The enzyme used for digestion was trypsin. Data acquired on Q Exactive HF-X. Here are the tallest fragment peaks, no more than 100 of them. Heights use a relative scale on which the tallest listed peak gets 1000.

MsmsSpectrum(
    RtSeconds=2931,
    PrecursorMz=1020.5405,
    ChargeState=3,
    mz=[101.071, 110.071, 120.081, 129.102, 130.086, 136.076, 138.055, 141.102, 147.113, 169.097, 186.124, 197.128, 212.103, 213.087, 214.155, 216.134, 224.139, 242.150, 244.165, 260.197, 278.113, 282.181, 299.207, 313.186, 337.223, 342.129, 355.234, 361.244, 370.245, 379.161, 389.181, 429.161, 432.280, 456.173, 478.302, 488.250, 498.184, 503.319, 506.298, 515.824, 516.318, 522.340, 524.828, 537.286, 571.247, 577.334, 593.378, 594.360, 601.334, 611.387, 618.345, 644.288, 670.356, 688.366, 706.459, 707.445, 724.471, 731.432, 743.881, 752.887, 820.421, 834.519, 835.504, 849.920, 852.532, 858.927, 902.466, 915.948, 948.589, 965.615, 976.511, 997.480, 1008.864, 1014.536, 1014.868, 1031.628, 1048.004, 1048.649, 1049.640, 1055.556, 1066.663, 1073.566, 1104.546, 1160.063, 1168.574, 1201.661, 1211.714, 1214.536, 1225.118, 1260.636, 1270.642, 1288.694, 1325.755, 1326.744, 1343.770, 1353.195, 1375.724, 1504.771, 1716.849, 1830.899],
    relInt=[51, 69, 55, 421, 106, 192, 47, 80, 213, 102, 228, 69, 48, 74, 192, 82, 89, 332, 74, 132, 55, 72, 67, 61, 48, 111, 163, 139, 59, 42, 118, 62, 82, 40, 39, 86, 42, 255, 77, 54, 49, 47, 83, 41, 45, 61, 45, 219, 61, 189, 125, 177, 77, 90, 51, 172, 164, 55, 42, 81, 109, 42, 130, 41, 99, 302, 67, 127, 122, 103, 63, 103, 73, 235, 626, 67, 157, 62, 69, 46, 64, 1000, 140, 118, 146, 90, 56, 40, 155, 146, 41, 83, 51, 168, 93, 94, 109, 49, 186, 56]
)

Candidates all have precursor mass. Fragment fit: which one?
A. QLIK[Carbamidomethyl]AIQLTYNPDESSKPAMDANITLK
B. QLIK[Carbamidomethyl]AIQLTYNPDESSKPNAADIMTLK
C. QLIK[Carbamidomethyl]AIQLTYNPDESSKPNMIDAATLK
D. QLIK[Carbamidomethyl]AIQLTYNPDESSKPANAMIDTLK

The peptide is QLIK[Carbamidomethyl]AIQLTYNPDESSKPNMIDAATLK (C).

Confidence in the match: 0.90
Identified fragments: y10 (1073.566), precursor-NH3(3+) (1014.868), y1-H2O (129.102), b2 (242.150), y16(2+) (858.927), y5 (503.319), precursor-H2O(3+) (1014.536), b5-NH3 (594.360), y1 (147.113), imm(Y) (136.076), a2 (214.155), b5 (611.387), y16 (1716.849), int PDESSK (644.288), b6-NH3 (707.445), b11-NH3 (1326.744), b6 (724.471), b3 (355.234), y19(2+) (1048.004), y22(2+) (1225.118), y21(2+) (1168.574), y23(2+) (1260.636), y20(2+) (1104.546), y3 (361.244), y2 (260.197), b7-NH3 (835.504), y17(2+) (915.948), y6 (618.345), b8-NH3 (948.589), y21-NH3(2+) (1160.063), int PDE (342.129), y13 (1375.724), y1-NH3 (130.086), y18(2+) (997.480), b8 (965.615), b7 (852.532), y24(2+) (1353.195), b11 (1343.770), y13(2+) (688.366), y11 (1201.661), b2-H2O (224.139), y12 (1288.694), b9-H2O(2+) (524.828), int SK (216.134), y4 (432.280), y14(2+) (752.887), int PD (213.087), b9-NH3 (1049.640), int IK[Carbamidomethyl] (299.207), y24(3+) (902.466), b9 (1066.663), y9 (976.511), b9-H2O (1048.649), int PDES (429.161), int AIQ (313.186), y11(2+) (601.334), int IK[Carbamidomethyl]A (370.245), y17 (1830.899), b10-H2O (1211.714), y7 (731.432), int YN (278.113), b11-H2O (1325.755), b6-H2O (706.459), a1 (101.071), y14 (1504.771), int NP (212.103), b3-H2O (337.223), b4-H2O (522.340), y10-H2O (1055.556), b5-H2O (593.378), y14-H2O(2+) (743.881), int TYN (379.161), b7-H2O (834.519), b22-NH3(2+) (1270.642), y10(2+) (537.286), y16-H2O(2+) (849.920), int NPDE (456.173)